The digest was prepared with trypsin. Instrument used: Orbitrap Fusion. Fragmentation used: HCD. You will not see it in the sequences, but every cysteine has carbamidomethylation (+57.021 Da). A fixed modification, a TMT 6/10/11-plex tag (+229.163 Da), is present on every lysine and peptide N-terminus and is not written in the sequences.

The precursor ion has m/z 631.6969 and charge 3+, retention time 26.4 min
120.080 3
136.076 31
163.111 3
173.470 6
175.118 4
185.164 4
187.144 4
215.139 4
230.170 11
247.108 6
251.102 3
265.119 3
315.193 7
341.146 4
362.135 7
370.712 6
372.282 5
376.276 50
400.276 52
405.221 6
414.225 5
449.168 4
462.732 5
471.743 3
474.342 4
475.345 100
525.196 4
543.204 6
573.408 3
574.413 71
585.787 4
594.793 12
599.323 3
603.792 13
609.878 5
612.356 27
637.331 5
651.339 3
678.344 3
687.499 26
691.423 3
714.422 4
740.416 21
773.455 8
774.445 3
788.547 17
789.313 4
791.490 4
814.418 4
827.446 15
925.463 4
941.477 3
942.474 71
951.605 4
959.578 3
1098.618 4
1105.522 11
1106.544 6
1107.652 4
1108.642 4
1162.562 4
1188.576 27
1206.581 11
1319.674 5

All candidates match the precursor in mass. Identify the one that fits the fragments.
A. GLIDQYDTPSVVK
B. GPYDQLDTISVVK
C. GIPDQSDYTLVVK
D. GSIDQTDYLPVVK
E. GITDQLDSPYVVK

It's C: GIPDQSDYTLVVK. Matched b and y ion counts: 5 for A, 4 for B, 13 for C, 4 for D and 5 for E.

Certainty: 0.99
Annotation: immonium Y = 136.076; internal TL-CO = 187.144; internal TL = 215.139; tag ion = 230.170; internal YT-H2O = 247.108; internal YT = 265.119; internal PDQ = 341.146; a2 = 372.282; y1 = 376.276; b2 = 400.276; y2 = 475.345; internal PDQSD = 543.204; y3 = 574.413; b4 = 612.356; y4 = 687.499; b5 = 740.416; y5 = 788.547; b6 = 827.446; b7 = 942.474; y6 = 951.605; b9-H2O = 1188.576; b9 = 1206.581; b10 = 1319.674